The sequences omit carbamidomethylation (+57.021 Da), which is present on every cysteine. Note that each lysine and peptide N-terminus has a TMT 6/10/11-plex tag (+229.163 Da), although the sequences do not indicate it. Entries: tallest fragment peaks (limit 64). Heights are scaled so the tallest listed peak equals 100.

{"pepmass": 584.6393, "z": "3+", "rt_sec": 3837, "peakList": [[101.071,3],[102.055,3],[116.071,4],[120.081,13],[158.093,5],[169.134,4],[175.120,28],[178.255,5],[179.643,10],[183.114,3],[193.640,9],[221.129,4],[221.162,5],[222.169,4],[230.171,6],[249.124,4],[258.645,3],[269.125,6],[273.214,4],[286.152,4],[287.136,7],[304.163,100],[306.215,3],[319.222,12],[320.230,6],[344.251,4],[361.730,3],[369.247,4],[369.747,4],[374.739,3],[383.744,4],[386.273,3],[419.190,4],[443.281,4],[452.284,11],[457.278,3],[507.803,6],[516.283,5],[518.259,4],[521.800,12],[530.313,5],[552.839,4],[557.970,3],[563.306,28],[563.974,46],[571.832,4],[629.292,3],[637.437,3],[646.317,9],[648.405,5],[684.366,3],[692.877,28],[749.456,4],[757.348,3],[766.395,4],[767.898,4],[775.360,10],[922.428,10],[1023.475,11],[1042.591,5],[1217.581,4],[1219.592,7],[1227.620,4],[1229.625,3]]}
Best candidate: RM[Oxidation]PVTFEQVDER (prob. 0.99)
Mods: oxidation on M2 | Backbone bonds with an ion: 10 of 11 | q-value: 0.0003 | Protein match: Carboxyl-terminal protease (Dhaf_4427, B8FVN0) | Location: 497-508 | Protein's organism: Desulfitobacterium hafniense | Measured neutral mass: 1750.896 Da | Order not fixed by the main ion series: P3-V4
Interpreted peaks: 101.07 -> Q immonium, 102.06 -> E immonium, 120.08 -> F immonium, 158.09 -> y1-NH3, 175.12 -> y1, 193.64 -> b1²⁺, 221.13 -> internal TF-CO, 230.17 -> intact tag, 249.12 -> internal TF, 258.65 -> b2-NH3²⁺, 286.15 -> y2-H2O, 287.14 -> y2-NH3, 304.16 -> y2, 386.27 -> b1, 419.19 -> y3, 516.28 -> b2-NH3, 518.26 -> y4, 563.31 -> parent-CH4SO³⁺, 629.29 -> y5-NH3, 646.32 -> y5, 757.35 -> y6-H2O, 775.36 -> y6, 922.43 -> y7, 1023.48 -> y8, 1042.59 -> b7-CH4SO, 1219.59 -> y10

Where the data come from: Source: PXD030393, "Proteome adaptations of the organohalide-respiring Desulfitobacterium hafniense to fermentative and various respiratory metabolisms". Material from Desulfitobacterium hafniense DCB-2 was analysed. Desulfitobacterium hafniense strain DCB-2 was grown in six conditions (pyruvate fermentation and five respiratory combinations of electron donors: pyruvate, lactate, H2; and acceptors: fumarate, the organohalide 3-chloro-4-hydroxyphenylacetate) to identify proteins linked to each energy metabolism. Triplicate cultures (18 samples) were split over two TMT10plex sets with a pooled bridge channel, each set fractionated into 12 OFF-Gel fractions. The sample: strain: DCB-2; material: cells; extract: OFF-Gel peptide fraction; fraction: 03. The proteins underwent trypsin digestion. Mass spectrometer: Orbitrap Fusion Lumos. Fragmentation method: HCD.